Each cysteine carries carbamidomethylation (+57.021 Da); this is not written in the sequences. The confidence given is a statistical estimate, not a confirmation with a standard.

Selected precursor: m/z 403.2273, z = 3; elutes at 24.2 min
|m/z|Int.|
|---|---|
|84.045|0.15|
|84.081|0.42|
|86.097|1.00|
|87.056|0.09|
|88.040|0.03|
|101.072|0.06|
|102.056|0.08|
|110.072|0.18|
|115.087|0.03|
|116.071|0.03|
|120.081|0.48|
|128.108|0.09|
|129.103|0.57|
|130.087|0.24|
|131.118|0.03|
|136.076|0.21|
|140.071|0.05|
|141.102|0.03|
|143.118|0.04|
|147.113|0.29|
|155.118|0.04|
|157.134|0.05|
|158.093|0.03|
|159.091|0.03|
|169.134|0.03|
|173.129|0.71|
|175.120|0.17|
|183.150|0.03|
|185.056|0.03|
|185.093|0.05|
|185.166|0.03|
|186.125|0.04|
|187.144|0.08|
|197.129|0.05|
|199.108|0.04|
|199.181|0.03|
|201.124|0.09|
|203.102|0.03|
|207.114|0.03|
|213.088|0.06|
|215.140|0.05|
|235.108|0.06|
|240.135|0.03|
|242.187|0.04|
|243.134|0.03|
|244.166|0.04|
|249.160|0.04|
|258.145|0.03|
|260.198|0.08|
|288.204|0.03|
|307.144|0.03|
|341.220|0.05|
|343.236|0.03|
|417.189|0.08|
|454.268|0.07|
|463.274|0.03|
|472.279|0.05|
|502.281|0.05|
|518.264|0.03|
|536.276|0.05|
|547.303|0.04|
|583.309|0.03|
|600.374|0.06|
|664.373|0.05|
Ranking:
- SIETLKEM[Oxidation]IK (99%)
Modified residues: oxidation on M8
Calculated mass: 1206.6530 Da
Precursor error: +5.9 ppm
Explained intensity: 57%
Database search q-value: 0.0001
Protein match: Pyruvate kinase (PKM, A0A286Y0L7)
Residues: 57-66
Taxon: Cavia porcellus
Observed mass: 1206.660 Da
Stretches of unproven order: S1-I2, E3-L5, E7-M8
Matched peaks:
84.045	imm(E-H2O)
84.081	imm(K-NH3)
86.097	imm(L/I)
102.056	imm(E)
129.103	y1-H2O
130.087	y1-NH3
147.113	y1
173.129	a2
201.124	b2
242.187	y2-H2O
260.198	y2
343.236	y3-CH4SO
472.279	y4-CH4SO
518.264	y4-H2O
536.276	y4
600.374	y5-CH4SO
664.373	y5

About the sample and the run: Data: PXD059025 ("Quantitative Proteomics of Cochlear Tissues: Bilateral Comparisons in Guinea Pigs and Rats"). Species in the dataset: Rattus norvegicus and Cavia porcellus. Sample conditions: run type: fraction series; material: cochlea (whole tissue); health: healthy; extract: SDS-PAGE in-gel trypsin digest; fraction: gel slice 4. Protein cleavage by trypsin. Fragmentation was carried out by HCD, with Q Exactive as the instrument.